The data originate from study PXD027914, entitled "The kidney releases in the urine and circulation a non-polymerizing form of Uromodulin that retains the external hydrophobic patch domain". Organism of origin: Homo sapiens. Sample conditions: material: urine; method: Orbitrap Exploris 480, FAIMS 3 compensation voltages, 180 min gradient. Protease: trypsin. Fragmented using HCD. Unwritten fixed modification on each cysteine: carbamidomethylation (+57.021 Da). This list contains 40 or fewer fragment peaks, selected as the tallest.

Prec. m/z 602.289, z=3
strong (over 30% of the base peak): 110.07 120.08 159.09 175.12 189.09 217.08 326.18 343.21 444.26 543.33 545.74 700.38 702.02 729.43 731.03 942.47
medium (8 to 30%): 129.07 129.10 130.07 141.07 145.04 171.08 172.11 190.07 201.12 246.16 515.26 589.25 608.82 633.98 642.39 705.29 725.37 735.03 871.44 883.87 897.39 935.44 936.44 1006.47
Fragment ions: y1 175.12 | y7 935.44 | y8 1006.47 | y10^2 608.82 | b2 217.08 | b6 589.25 | y7-64 871.44 | a2 189.09 | H immonium 110.07 | F immonium 120.08 | y7 isotope 936.44
Candidates, best first:
1. TDLGDSPLAFEHVM(ox)TR (90%)
Formula: C77H121N21O27S; Intensity explained: 27%; Bonds covered: 5 of 15; Taxon: Homo sapiens; Observed mass: 1803.845 Da; Order not fixed by the main ion series: T1-D2, L3-S6, P7-L8, F10-T15